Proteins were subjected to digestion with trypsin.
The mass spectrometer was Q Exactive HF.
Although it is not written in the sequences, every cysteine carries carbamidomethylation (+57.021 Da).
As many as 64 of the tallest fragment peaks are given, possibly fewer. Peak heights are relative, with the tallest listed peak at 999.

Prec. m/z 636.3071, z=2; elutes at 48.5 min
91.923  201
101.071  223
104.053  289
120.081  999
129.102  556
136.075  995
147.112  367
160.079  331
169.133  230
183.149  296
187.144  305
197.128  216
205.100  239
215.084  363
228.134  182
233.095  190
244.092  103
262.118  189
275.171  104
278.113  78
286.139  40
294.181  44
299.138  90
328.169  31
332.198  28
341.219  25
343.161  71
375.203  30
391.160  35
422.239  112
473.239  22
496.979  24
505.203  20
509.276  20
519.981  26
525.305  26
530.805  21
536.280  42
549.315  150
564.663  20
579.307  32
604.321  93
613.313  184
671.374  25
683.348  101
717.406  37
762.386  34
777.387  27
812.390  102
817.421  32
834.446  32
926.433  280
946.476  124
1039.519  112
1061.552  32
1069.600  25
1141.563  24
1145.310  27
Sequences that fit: {"MTINEFNFAGK": 0.99}
Mods: none
Explained intensity: 46%
Backbone bonds with an ion: 8 of 10
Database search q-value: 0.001
Identified fragments: y1 at 147.112; y3 at 275.171; y4 at 422.239; y5 at 536.280; y6 at 683.348; y7 at 812.390; y8 at 926.433; y9 at 1039.519; b2 at 233.095; y1-H2O at 129.102; b2-H2O at 215.084; b3-H2O at 328.169; a2 at 205.100; int(NEF) at 391.160; int(NEFN) at 505.203; imm(M) at 104.053; imm(F) at 120.081